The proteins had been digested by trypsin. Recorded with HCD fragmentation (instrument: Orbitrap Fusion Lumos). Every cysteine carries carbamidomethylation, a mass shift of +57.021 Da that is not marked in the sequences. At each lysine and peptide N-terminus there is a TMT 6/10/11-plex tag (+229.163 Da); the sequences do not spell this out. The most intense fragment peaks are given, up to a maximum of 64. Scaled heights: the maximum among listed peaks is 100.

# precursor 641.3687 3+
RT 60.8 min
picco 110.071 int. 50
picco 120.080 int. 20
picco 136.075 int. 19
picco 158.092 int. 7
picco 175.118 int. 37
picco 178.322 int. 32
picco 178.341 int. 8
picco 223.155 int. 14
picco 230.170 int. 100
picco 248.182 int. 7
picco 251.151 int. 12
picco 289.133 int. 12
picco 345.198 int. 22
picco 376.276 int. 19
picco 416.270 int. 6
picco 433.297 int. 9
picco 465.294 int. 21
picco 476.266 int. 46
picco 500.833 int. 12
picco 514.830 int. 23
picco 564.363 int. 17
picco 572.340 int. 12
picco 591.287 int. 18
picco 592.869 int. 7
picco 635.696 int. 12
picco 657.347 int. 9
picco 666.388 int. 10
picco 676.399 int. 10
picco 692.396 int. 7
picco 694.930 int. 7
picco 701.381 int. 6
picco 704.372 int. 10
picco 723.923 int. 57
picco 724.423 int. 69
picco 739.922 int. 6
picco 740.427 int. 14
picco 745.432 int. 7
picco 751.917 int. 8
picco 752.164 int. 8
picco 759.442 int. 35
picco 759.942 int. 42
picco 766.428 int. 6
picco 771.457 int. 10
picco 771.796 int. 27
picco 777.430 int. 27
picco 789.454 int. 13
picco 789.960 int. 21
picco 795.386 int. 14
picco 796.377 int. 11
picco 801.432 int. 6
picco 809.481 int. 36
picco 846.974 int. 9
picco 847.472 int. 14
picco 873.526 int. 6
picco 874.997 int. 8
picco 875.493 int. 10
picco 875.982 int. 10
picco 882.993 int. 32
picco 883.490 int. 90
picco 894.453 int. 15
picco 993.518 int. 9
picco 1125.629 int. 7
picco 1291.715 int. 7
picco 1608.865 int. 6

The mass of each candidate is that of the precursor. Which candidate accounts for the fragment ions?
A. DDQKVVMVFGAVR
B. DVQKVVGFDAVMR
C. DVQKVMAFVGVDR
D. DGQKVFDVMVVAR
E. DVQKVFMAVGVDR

It's B: DVQKVVGFDAVMR. Compare the matched b and y ions: 4 for A, 15 for B, 8 for C, 4 for D and 8 for E.

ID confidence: 0.99
Assigned peaks:
| m/z | ion |
|---|---|
| 120.080 | imm F |
| 158.092 | y1-NH3 |
| 175.118 | y1 |
| 230.170 | intact tag |
| 289.133 | y2-NH3 |
| 345.198 | b1 |
| 416.270 | a2 |
| 465.294 | b4++ |
| 476.266 | y4 |
| 514.830 | b5++ |
| 564.363 | b6++ |
| 591.287 | y5 |
| 592.869 | b7++ |
| 635.696 | parent-NH3+++ |
| 723.923 | b9++ |
| 724.423 | b9++ 13C |
| 739.922 | y11++ |
| 759.442 | b10++ |
| 759.942 | b10++ 13C |
| 789.454 | y12++ |
| 789.960 | y12++ 13C |
| 795.386 | y7 |
| 894.453 | y8 |
| 993.518 | y9 |